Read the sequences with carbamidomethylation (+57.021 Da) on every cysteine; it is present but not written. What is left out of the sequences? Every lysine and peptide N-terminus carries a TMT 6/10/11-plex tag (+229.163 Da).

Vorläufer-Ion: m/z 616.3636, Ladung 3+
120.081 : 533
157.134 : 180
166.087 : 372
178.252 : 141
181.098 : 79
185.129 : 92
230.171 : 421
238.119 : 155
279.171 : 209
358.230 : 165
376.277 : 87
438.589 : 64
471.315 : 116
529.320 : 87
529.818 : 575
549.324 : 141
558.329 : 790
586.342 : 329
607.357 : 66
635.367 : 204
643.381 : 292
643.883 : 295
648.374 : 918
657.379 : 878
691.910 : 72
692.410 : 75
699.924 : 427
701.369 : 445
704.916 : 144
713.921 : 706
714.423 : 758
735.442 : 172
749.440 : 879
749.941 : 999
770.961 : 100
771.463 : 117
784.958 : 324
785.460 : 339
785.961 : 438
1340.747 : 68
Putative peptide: GALDDKGPTLAALF (prob. 0.99)
Molecular formula: C79[13C]8H141N17[15N]2O24; Monoisotopic mass: 1846.0606 Da; Error: +4.5 ppm; Intensity explained: 81%; Cleavages seen: 11 of 13; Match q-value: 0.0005; Protein: Dipeptidase (Dhaf_2770, B8FX75); Location: 115-128; Organism: Desulfitobacterium hafniense; Peptide ends: one end was not made by the enzyme
Interpreted peaks:
m/z 166.087: y(1)
m/z 279.171: y(2)
m/z 358.230: b(2)
m/z 471.315: b(3)
m/z 586.342: b(4)
m/z 701.369: b(5)
m/z 529.818: b(6) 2+
m/z 558.329: b(7) 2+
m/z 657.379: b(9) 2+
m/z 713.921: b(10) 2+
m/z 749.440: b(11) 2+
m/z 784.958: b(12) 2+
m/z 714.423: y(7)-H2O
m/z 549.324: b(7)-H2O 2+
m/z 648.374: b(9)-H2O 2+
m/z 704.916: b(10)-H2O 2+
m/z 157.134: internal-AL-CO
m/z 185.129: internal-AL
m/z 120.081: Imm-F
m/z 230.171: whole tag
m/z 749.941: b(11) 2+ isotope
m/z 785.460: b(12) 2+ isotope
m/z 785.961: b(12) 2+ 2nd isotope

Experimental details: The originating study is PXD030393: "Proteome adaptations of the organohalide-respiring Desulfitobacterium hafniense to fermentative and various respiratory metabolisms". Source species: Desulfitobacterium hafniense DCB-2. Sample conditions: strain: DCB-2; material: cells; extract: OFF-Gel peptide fraction; fraction: 01. The protease used was trypsin. Instrument: Orbitrap Fusion Lumos (fragmentation by HCD).